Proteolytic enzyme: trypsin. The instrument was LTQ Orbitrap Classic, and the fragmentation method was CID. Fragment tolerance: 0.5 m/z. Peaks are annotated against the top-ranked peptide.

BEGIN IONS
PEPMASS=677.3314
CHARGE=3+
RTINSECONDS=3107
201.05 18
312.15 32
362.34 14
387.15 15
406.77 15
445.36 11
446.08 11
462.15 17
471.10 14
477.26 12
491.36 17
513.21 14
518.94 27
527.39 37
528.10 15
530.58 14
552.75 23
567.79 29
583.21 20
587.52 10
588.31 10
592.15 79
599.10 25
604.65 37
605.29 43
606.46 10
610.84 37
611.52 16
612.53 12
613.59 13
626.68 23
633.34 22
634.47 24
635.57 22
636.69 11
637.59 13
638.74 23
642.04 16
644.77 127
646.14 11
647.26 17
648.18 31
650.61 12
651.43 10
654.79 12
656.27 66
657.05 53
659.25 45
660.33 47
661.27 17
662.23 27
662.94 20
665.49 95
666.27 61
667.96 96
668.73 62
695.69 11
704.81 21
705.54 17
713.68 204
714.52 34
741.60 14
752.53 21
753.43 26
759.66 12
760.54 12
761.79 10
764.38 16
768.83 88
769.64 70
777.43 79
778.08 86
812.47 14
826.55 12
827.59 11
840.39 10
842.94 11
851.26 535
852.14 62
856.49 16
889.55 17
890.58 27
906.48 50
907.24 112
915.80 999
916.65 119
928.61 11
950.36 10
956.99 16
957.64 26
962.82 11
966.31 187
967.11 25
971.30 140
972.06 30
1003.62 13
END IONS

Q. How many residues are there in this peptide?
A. It has 17 residues.

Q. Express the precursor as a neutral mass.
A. Result 2028.972 Da; calc: (m/z − 1.00728) × 3.

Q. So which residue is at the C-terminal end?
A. It is lysine (K).

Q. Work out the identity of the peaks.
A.
527.39  y9^2+
656.27  y11^2+
777.43  y13^2+
851.26  y14^2+
915.80  y15^2+
966.31  y16^2+
644.77  y16^3+
605.29  b5
907.24  y15-NH3^2+
312.15  b3-H2O
713.68  y12^2+ or b12^2+
768.83  y13-NH3^2+ or y13-H2O^2+
606.46  b5 isotope

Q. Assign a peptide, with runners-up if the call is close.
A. VTEFQNEELQHAIENTK - near certain

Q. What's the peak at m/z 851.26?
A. m/z: 851.26 | Ion: y14^2+ | Description: the last 14 residues (FQNEELQHAIENTK), charge 2+

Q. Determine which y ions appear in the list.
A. y9, y11, y13, y14, y15 and y16.

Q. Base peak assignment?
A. That peak, m/z 915.80, is y15^2+: the last 15 residues (EFQNEELQHAIENTK), charge 2+.

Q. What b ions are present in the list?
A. b5.